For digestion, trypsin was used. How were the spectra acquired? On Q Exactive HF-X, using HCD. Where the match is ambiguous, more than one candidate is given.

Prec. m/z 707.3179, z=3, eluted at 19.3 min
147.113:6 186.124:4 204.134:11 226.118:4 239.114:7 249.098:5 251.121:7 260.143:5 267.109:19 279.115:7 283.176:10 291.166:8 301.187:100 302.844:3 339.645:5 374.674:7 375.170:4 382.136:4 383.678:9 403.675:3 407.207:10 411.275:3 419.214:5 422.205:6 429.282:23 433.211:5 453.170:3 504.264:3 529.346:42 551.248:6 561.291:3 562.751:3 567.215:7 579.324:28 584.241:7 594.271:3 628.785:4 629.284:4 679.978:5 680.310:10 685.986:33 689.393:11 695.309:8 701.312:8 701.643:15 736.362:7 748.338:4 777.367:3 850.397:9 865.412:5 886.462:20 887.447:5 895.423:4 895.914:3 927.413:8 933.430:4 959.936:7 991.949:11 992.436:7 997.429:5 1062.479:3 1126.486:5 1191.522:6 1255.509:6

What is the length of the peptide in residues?
19 amino acid residues.

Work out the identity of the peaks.
685.986 precursor-CH4SO+++
267.109 b2
701.643 precursor-NH3+++
991.949 y18++
204.134 y2
850.397 y8
383.678 b7++
695.309 b6
291.166 y3
927.413 y17++
701.312 precursor-H2O+++
959.936 y18-CH4SO++
374.674 b7-H2O++
239.114 a2
567.215 b5
736.362 y7
1191.522 y11-CH4SO
1255.509 y11
147.113 y1
422.205 y4
551.248 y5
249.098 b2-H2O
1126.486 y10
865.412 b8
997.429 y9
339.645 b6-NH3++
433.211 b8++
375.170 b7-NH3++
748.338 b7-H2O
895.423 y17-CH4SO++
382.136 b3
186.124 y2-H2O
453.170 b4
777.367 y14++

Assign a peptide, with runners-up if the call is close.
HEDANKAVEEM(+15.99)NGKEMSGK, probability 99%

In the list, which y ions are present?
y1, y2, y3, y4, y5, y7, y8, y9, y10, y11, y14, y17 and y18.

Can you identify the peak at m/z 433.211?
Ion: b8++. m/z: 433.211. Corresponds to the first 8 residues (HEDANKAV), charge 2+.

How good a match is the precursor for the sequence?
The error is +0.4 ppm relative to the theoretical m/z of 707.3176.

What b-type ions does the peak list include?
b2, b3, b4, b5, b6, b7 and b8.